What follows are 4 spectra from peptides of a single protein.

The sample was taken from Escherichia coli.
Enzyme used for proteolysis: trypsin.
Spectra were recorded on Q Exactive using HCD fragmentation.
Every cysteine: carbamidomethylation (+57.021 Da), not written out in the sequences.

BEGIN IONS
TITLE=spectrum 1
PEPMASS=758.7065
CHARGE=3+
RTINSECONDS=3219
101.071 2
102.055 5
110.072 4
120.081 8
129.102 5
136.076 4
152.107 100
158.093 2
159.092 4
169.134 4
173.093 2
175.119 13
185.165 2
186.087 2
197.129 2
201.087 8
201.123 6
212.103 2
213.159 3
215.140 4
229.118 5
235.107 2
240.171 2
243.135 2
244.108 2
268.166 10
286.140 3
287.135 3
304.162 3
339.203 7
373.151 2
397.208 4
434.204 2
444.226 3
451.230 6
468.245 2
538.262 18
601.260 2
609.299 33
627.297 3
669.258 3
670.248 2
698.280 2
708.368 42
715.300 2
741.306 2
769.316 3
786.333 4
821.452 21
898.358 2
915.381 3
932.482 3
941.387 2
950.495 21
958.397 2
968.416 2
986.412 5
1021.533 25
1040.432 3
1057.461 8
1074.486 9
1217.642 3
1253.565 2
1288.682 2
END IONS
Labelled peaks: 175.12: y(1)+, 304.16: y(2)+, 451.23: y(3)+, 538.26: y(4)+, 609.30: y(5)+, 708.37: y(6)+, 821.45: y(7)+, 950.50: y(8)+, 1021.53: y(9)+, 1217.64: y(10)+, 1288.68: y(11)+, 229.12: b(2)+, 286.14: b(3)+, 601.26: b(5)+, 715.30: b(6)+, 786.33: b(7)+, 915.38: b(8)+, 986.41: b(9)+, 1057.46: b(10)+, 627.30: b(11)++, 158.09: y(1)-NH3+, 287.14: y(2)-NH3+, 434.20: y(3)-NH3+, 932.48: y(8)-H2O+, 698.28: b(6)-NH3+, 769.32: b(7)-NH3+, 898.36: b(8)-NH3+, 968.42: b(9)-H2O+, 1040.43: b(10)-NH3+, 201.12: a(2)+, 173.09: int AE-CO, 185.17: int IV-CO, 186.09: int NA, 201.09: int AE, 213.16: int IV, 215.14: int EI-CO, 235.11: int SF, 240.17: int AK[+68.0262]-CO, 243.14: int EI, 244.11: int GW, 268.17: int AK[+68.0262], 339.20: int AAK[+68.0262], 373.15: int EGW, 397.21: int K[+68.0262]AE, 468.25: int EAAK[+68.0262], 102.06: immonium E, 120.08: immonium F, 159.09: immonium W
Peptide matches:
#1 VEGWENAEAAK[+68.0262]AEIVASFER	very strong, 99%

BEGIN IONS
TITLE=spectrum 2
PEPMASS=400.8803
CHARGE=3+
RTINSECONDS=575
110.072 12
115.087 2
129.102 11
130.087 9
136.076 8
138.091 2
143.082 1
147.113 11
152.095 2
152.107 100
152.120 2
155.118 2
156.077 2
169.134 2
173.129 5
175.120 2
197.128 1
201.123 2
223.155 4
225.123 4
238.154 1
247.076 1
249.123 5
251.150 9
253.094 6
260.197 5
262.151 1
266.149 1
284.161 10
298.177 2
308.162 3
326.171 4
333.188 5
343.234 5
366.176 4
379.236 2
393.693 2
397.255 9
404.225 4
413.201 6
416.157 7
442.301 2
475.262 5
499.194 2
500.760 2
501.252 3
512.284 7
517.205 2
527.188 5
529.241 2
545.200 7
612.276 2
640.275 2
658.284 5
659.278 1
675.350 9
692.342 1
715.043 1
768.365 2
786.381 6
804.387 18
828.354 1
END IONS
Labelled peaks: 147.11: y(1)+, 260.20: y(2)+, 397.26: y(3)+, 512.28: y(4)+, 675.35: y(5)+, 500.76: y(7)++, 201.12: b(2)+, 129.10: y(1)-H2O+, 130.09: y(1)-NH3+, 379.24: b(3)-H2O+, 173.13: a(2)+, 366.18: int DHI, 413.20: int SK[+68.0262]E, 416.16: int YDH, 529.24: int YDHI, 545.20: int EYDH, 110.07: immonium H, 136.08: immonium Y
Peptide matches:
#1 LSK[+68.0262]EYDHIK	very strong, 99%

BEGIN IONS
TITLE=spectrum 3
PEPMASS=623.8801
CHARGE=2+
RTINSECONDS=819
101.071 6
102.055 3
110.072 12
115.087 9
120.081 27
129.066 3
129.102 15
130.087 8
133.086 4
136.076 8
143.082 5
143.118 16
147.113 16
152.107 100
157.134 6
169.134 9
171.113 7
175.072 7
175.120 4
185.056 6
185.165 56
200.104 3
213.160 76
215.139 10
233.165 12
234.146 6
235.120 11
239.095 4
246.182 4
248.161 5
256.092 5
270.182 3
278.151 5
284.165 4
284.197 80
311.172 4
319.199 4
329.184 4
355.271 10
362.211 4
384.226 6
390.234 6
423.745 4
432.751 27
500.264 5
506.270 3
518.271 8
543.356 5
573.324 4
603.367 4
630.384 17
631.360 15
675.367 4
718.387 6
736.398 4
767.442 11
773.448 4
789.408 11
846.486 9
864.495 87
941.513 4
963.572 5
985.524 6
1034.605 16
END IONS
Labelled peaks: 147.11: y(1)+, 234.15: y(2)+, 543.36: y(4)+, 630.38: y(5)+, 767.44: y(6)+, 384.23: y(6)++, 864.50: y(7)+, 432.75: y(7)++, 963.57: y(8)+, 1034.61: y(9)+, 213.16: b(2)+, 284.20: b(3)+, 129.10: y(1)-H2O+, 130.09: y(1)-NH3+, 846.49: y(7)-H2O+, 423.75: y(7)-H2O++, 185.17: a(2)+, 143.12: int VA-CO, 171.11: int VA, 235.12: int PH, 270.18: int VAV, 518.27: int PHSK[+68.0262], 631.36: int PHSK[+68.0262]L, 718.39: int PHSK[+68.0262]LS, 110.07: immonium H
Peptide matches:
#1 LVAVPHSK[+68.0262]LSK	very strong, 99%

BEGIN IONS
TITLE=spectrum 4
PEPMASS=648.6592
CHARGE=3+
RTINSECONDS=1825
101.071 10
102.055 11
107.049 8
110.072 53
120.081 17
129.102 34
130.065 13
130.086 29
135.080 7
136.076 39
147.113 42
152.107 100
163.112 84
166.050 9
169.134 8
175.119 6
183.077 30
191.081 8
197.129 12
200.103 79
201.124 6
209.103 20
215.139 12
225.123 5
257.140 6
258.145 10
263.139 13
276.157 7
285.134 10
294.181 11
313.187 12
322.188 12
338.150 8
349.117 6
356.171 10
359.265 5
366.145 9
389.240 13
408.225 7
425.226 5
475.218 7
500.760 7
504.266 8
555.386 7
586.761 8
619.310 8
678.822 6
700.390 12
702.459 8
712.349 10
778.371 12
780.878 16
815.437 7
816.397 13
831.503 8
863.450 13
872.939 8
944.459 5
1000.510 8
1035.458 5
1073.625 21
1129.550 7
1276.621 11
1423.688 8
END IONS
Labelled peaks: 147.11: y(1)+, 276.16: y(2)+, 389.24: y(3)+, 504.27: y(4)+, 700.39: y(5)+, 863.45: y(6)+, 1000.51: y(7)+, 500.76: y(7)++, 1129.55: y(8)+, 1276.62: y(9)+, 1423.69: y(10)+, 712.35: y(10)++, 780.88: y(11)++, 816.40: y(12)++, 872.94: y(13)++, 200.10: b(2)+, 313.19: b(3)+, 944.46: b(8)+, 778.37: b(12)++, 129.10: y(1)-H2O+, 130.09: y(1)-NH3+, 258.15: y(2)-H2O+, 183.08: b(2)-NH3+, 209.10: int AH, 257.14: int HF-CO, 285.13: int HF, 322.19: int IAH, 356.17: int AHF, 475.22: int YK[+68.0262]D, 101.07: immonium Q, 102.06: immonium E, 110.07: immonium H, 120.08: immonium F, 136.08: immonium Y
Peptide matches:
#1 AQIAHFFEHYK[+68.0262]DLEK	very strong, 99%

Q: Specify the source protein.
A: Inorganic pyrophosphatase (ppa, P0A7B0).

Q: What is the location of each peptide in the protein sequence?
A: LVAVPHSKLSK (106-116), LSKEYDHIK (114-122), AQIAHFFEHYKDLEK (133-147), VEGWENAEAAKAEIVASFER (153-172).

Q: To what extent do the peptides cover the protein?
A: 30% of the sequence (52 out of 176 residues).